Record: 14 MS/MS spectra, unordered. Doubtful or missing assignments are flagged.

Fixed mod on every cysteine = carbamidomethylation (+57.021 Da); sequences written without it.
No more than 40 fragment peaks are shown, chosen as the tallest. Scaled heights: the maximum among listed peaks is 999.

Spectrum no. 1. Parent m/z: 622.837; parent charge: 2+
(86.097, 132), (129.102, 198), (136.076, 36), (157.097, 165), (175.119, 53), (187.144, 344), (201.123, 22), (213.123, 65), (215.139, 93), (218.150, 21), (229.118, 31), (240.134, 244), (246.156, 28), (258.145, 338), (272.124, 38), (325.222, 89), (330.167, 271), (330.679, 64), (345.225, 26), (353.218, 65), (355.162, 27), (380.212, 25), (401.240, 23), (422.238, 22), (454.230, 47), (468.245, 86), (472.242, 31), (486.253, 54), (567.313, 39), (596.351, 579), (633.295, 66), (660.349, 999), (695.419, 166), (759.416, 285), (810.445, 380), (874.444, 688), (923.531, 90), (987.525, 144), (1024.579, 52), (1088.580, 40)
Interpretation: GVTIDVPAM[Oxidation]VAR
Match confidence: 0.99
Bonds covered: 8 of 11; Protein's organism: Pseudomonas aeruginosa
Ion assignments: imm. L/I at 86.097, a2 at 129.102, b2 at 157.097, y1 at 175.119, internal TI-28 at 187.144, internal VT at 201.123, internal TI at 215.139, internal ID at 229.118, b3-18 at 240.134, y2 at 246.156, b3 at 258.145, internal TID at 330.167, y6^2 at 330.679, y3 at 345.225, b4-18 at 353.218, y7^2 at 380.212, b5-18 at 468.245, b5 at 486.253, b6-18 at 567.313, y6-64 at 596.351, y6 at 660.349, y7-64 at 695.419, y7 at 759.416, y8-64 at 810.445, y8 at 874.444, y9-64 at 923.531, y9 at 987.525, y10-64 at 1024.579, y10 at 1088.580

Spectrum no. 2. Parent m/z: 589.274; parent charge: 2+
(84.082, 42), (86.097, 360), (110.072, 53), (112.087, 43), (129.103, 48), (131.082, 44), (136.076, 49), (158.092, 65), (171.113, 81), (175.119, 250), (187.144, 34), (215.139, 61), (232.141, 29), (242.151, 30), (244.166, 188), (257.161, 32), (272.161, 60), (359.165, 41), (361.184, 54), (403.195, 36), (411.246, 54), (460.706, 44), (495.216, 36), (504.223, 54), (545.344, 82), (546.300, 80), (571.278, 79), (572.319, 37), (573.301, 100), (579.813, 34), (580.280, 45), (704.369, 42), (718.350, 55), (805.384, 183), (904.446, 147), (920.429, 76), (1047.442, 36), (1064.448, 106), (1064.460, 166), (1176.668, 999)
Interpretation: LGSDSFCHVR
Match confidence: 0.99
Bonds covered: 8 of 9
Ion assignments: imm. L/I at 86.097, imm. H at 110.072, imm. R-17 at 112.087, y1-17 at 158.092, b2 at 171.113, y1 at 175.119, y2-17 at 257.161, y6^2 at 403.195, y3 at 411.246, y7^2 at 460.706, y8-18^2 at 495.216, y8^2 at 504.223, y4 at 571.278, prec-18^2 at 580.280, y5 at 718.350, y6 at 805.384, y9-17 at 1047.442, y9 at 1064.460

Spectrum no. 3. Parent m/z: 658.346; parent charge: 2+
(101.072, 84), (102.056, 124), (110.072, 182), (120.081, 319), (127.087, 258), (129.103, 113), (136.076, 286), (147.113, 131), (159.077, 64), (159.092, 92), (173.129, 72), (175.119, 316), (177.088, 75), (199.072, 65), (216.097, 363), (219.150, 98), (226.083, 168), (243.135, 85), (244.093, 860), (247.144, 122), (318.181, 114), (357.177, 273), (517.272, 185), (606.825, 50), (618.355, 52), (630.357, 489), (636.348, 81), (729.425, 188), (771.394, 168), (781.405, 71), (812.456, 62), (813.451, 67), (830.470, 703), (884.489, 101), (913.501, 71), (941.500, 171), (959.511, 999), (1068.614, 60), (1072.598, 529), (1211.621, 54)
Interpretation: NEIETVLNLDR
Match confidence: 0.99
Bonds covered: 7 of 10; Protein's organism: Pseudomonas aeruginosa
Ion assignments: imm. E at 102.056, y1 at 175.119, a2 at 216.097, b2-18 at 226.083, internal EI at 243.135, b2 at 244.093, b3 at 357.177, y4 at 517.272, y5 at 630.357, y6 at 729.425, b7-18 at 781.405, y7-18 at 812.456, y7-17 at 813.451, y7 at 830.470, y8-18 at 941.500, y8 at 959.511, y9 at 1072.598

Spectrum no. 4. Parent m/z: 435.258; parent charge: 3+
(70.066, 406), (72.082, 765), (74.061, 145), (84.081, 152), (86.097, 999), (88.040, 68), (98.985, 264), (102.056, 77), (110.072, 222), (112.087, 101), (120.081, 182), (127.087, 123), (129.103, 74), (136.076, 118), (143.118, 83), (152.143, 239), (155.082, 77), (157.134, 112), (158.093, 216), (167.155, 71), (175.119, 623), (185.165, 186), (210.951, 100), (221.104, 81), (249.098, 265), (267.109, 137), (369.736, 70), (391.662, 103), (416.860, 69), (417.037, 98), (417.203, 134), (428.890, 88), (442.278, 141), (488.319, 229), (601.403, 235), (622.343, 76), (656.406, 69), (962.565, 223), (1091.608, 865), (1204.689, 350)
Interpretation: VLEALRPHAAAR
Match confidence: 0.90
Bonds covered: 5 of 11; Protein's organism: Pseudomonas aeruginosa
Ion assignments: imm. P at 70.066, imm. V at 72.082, imm. L/I at 86.097, imm. E at 102.056, imm. H at 110.072, imm. R-17 at 112.087, y1-17 at 158.093, y1 at 175.119, a2 at 185.165, y6 at 622.343, y9 at 962.565, y10 at 1091.608, y11 at 1204.689

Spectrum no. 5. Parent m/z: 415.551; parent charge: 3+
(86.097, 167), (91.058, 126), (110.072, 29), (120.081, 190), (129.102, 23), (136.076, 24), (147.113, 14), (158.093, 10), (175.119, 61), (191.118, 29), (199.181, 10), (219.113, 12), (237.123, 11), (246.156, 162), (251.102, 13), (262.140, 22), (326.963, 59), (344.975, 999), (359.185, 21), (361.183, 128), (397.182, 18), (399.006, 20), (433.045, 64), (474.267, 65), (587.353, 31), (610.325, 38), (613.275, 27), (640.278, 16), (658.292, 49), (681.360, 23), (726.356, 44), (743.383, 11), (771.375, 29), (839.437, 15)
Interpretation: ASHTFNLLDAR
Match confidence: 0.99
Bonds covered: 6 of 10; Protein's organism: Pseudomonas aeruginosa
Ion assignments: imm. L/I at 86.097, imm. H at 110.072, imm. F at 120.081, y1-17 at 158.093, y1 at 175.119, y2 at 246.156, y3 at 361.183, b4 at 397.182, y4 at 474.267, y5 at 587.353, b6-18 at 640.278, b6 at 658.292, a7 at 743.383, b7 at 771.375

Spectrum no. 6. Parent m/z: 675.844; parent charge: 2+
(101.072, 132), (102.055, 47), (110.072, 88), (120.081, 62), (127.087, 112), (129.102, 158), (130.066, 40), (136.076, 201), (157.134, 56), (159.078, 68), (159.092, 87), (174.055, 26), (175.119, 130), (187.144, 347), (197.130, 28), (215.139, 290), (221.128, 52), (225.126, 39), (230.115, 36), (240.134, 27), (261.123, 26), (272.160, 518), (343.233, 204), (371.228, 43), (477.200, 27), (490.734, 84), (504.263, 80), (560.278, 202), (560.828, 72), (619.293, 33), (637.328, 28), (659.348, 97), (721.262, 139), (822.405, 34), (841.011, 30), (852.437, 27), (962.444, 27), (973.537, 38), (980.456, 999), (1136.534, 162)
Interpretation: TLGVPYTDEDIK
Match confidence: 0.90
Bonds covered: 5 of 11; Protein's organism: Pseudomonas aeruginosa
Ion assignments: imm. E at 102.055, y1-18 at 129.102, imm. Y at 136.076, a2 at 187.144, b2-18 at 197.130, b2 at 215.139, internal PY at 261.123, b3 at 272.160, a4 at 343.233, b4 at 371.228, internal PYTD at 477.200, y8^2 at 490.734, y4 at 504.263, y5 at 619.293, internal PYTDED at 721.262, y8-18 at 962.444, y8 at 980.456

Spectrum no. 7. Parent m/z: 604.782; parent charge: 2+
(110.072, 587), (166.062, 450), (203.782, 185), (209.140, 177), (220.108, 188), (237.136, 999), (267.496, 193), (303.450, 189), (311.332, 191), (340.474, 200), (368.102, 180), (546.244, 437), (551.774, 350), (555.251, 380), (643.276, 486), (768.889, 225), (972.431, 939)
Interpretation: VHTEVGHNCR
Match confidence: 0.90
Bonds covered: 3 of 9
Ion assignments: imm. H at 110.072, a2 at 209.140, b2 at 237.136, y9-18^2 at 546.244, y9^2 at 555.251, y5 at 643.276, y8 at 972.431

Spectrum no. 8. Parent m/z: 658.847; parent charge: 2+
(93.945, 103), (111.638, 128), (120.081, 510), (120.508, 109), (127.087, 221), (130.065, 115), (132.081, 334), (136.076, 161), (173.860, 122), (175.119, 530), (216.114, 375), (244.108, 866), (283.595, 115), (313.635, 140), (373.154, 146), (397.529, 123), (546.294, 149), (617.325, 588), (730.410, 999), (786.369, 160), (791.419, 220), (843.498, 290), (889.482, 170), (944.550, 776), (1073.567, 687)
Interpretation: GWETLLAELER
Match confidence: 0.99
Bonds covered: 7 of 10; Protein's organism: Pseudomonas aeruginosa
Ion assignments: y1 at 175.119, a2 at 216.114, b2 at 244.108, b3 at 373.154, y4 at 546.294, y5 at 617.325, y6 at 730.410, y7 at 843.498, y8 at 944.550, y9 at 1073.567

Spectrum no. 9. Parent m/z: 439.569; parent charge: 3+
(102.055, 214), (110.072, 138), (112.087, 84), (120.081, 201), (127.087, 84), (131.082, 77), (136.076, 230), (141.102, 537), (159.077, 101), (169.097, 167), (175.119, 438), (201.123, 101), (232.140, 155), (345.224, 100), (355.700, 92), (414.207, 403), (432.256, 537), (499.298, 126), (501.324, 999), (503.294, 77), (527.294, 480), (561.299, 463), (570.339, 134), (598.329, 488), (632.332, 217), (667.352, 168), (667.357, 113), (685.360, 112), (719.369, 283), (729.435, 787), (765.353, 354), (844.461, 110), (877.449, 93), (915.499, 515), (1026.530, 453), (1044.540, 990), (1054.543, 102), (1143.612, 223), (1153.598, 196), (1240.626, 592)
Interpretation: RGEALASAESIGR
Match confidence: 0.99
Bonds covered: 9 of 12; Protein's organism: Pseudomonas aeruginosa
Ion assignments: imm. E at 102.055, imm. R-17 at 112.087, y1 at 175.119, y2 at 232.140, y3 at 345.224, b4 at 414.207, y4 at 432.256, a5 at 499.298, b5 at 527.294, y5 at 561.299, a6 at 570.339, b6 at 598.329, y6 at 632.332, b7-18 at 667.352, b7 at 685.360, y7 at 719.369

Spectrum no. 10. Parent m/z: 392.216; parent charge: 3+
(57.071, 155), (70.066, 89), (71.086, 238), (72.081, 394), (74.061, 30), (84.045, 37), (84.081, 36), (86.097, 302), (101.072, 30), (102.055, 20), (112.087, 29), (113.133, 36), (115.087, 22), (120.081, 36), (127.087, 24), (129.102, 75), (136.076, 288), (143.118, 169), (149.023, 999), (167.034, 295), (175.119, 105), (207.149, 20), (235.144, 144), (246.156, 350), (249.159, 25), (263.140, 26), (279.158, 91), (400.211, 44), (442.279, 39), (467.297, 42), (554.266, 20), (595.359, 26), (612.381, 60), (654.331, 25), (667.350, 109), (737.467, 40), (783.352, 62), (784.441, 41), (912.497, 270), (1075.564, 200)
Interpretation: VYLQGRPDAR
Match confidence: 0.99
Bonds covered: 5 of 9; Protein's organism: Pseudomonas aeruginosa
Ion assignments: imm. P at 70.066, imm. V at 72.081, imm. Q-17 at 84.045, imm. L/I at 86.097, imm. Q at 101.072, imm. R-17 at 112.087, imm. Y at 136.076, y1 at 175.119, a2 at 235.144, y2 at 246.156, b2 at 263.140, y7^2 at 400.211, y6-17 at 654.331, y8 at 912.497, y9 at 1075.564

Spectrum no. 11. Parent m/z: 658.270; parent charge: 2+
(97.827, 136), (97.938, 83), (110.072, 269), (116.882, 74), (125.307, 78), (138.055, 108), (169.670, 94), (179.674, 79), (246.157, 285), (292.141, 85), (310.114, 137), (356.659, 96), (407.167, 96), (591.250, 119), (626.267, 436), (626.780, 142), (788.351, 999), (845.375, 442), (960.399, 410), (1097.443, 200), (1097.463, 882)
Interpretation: M[Oxidation]AEMTSQDMAGK
Match confidence: 0.40
Alternative assignments: MAEM[Oxidation]TSQDMAGK (prob. 0.15)
These differ only in where the modification sits.
Ion assignments for the leading candidate: prec-64^2 at 626.267, y10 at 1097.463

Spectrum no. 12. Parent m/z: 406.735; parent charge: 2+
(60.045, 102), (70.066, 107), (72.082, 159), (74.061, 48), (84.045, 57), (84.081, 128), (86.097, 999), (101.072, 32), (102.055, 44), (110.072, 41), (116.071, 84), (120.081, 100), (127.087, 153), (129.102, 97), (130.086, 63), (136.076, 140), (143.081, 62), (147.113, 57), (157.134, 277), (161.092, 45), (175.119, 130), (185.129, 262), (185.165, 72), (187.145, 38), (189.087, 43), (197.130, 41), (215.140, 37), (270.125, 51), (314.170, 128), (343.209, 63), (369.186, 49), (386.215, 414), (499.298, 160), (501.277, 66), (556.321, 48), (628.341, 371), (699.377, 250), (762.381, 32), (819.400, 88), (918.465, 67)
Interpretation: LAEIPNR
Match confidence: 0.99
Bonds covered: 5 of 6
Ion assignments: imm. P at 70.066, imm. E-18 at 84.045, imm. L/I at 86.097, imm. E at 102.055, a2 at 157.134, y1 at 175.119, b2 at 185.129, b3 at 314.170, y3-17 at 369.186, y3 at 386.215, y4 at 499.298, y5 at 628.341, y6 at 699.377

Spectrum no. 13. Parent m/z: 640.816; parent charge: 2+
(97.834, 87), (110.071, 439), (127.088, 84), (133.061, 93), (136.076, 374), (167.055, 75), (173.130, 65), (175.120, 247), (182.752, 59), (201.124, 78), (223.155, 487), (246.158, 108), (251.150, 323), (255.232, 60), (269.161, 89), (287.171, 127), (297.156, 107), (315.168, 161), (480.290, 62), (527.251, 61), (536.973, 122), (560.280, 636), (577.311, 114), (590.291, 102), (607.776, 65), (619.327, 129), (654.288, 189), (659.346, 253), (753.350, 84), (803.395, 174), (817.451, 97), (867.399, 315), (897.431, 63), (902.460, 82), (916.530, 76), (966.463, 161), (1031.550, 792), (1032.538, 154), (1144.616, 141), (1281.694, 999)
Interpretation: GGSIVNVSSM[Oxidation]ASR
Match confidence: 0.90
Bonds covered: 5 of 12
Ion assignments: y1 at 175.120, a4 at 287.171, b4-18 at 297.156, b4 at 315.168, y6-64 at 590.291, y6 at 654.288, y7 at 753.350, y8-64 at 803.395, y8 at 867.399, y9 at 966.463

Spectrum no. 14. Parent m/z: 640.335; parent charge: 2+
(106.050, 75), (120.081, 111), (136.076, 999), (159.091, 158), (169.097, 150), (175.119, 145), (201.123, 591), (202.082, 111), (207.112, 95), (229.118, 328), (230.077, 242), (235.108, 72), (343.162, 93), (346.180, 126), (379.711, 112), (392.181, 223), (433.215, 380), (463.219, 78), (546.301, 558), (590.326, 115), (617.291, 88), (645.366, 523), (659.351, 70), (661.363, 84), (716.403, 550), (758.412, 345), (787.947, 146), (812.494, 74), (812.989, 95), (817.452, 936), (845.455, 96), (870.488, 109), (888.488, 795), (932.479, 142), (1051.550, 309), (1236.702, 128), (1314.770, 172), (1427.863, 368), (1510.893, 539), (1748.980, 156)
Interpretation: DLYATAVLSGNR
Match confidence: 0.99
Bonds covered: 9 of 11
Ion assignments: imm. Y at 136.076, y1 at 175.119, a2 at 201.123, internal YA-28 at 207.112, b2 at 229.118, internal YA at 235.108, y3 at 346.180, b3 at 392.181, y4 at 433.215, b4 at 463.219, y5 at 546.301, b6-18 at 617.291, y6 at 645.366, y7 at 716.403, y8 at 817.452, y9 at 888.488, y10 at 1051.550

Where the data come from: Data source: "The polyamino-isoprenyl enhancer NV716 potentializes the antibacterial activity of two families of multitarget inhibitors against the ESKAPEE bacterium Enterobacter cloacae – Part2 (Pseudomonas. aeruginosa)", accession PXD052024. Species sampled: Pseudomonas aeruginosa BWHPSA046. enzyme=trypsin. Tandem mass spectra were obtained on Q Exactive Plus. Multiply charged fragments may be listed at their singly charged m/z, since the data were charge-deconvoluted.